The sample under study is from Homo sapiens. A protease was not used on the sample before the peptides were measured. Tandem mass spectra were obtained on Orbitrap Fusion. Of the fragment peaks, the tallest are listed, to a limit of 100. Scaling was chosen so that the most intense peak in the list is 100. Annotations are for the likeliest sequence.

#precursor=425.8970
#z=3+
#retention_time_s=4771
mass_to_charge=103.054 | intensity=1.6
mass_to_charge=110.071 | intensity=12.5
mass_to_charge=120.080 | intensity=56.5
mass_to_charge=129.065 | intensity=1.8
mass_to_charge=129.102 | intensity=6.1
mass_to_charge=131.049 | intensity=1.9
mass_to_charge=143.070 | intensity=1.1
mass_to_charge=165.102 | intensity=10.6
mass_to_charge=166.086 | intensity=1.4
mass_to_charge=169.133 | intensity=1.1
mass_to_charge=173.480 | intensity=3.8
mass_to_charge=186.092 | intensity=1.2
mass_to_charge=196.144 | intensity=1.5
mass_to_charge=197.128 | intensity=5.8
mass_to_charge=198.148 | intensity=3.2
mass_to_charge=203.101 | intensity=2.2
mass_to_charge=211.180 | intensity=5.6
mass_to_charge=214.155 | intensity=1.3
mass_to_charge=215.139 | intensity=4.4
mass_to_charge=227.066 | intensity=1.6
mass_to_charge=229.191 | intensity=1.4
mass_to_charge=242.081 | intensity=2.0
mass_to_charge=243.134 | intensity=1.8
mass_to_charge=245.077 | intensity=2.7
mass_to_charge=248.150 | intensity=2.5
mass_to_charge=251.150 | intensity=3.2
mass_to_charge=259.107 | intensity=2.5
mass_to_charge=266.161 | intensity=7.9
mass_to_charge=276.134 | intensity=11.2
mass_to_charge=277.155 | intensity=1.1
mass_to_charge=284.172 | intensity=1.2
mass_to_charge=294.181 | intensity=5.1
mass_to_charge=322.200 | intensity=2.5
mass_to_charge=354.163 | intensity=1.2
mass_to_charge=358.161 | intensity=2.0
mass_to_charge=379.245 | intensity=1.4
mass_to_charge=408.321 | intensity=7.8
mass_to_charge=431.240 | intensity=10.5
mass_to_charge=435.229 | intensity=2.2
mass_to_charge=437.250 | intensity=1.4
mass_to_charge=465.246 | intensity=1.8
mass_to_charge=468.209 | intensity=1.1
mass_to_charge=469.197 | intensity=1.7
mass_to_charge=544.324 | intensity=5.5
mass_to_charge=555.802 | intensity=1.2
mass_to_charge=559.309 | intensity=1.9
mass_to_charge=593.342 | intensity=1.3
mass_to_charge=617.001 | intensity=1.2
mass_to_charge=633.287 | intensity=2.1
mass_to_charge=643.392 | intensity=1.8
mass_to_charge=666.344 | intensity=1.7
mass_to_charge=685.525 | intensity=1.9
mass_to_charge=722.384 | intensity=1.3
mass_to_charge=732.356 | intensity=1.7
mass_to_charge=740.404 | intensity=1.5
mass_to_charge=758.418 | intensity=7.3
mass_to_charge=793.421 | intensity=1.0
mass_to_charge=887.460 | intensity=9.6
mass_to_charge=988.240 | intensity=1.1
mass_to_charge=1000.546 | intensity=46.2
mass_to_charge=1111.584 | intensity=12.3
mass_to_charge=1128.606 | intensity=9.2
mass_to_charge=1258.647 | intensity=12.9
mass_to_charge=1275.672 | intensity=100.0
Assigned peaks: Imm-H = 110.071, Imm-F = 120.080, y1 = 166.086, int. IE-CO = 215.139, int. ED-H2O = 227.066, int. IE = 243.134, int. ED = 245.077, int. IH = 251.150, b2-NH3 = 259.107, int. HK = 266.161, b2 = 276.134, y2-NH3 = 277.155, y2 = 294.181, y5 2+ = 322.200, int. IED = 358.161, int. IHK = 379.245, y3 = 431.240, y7-H2O 2+ = 435.229, int. DVIH = 465.246, y4 = 544.324, b9 2+ = 555.802, b5 = 633.287, y5 = 643.392, b6 = 732.356, y6-H2O = 740.404, y6 = 758.418, y7 = 887.460, y8 = 1000.546, y9-NH3 = 1111.584, y9 = 1128.606, precursor = 1275.672
Putative IDs:
1. FQIEDVIHKF: 0.99
Formula: C61H90N14O16; Precursor error: +2.5 ppm; Explained intensity: 78%; Cleavages seen: 9 of 9; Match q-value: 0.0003; Protein match: Disks large-associated protein 5 (DLGAP5, Q15398); Organism: Homo sapiens; Measured neutral mass: 1274.669 Da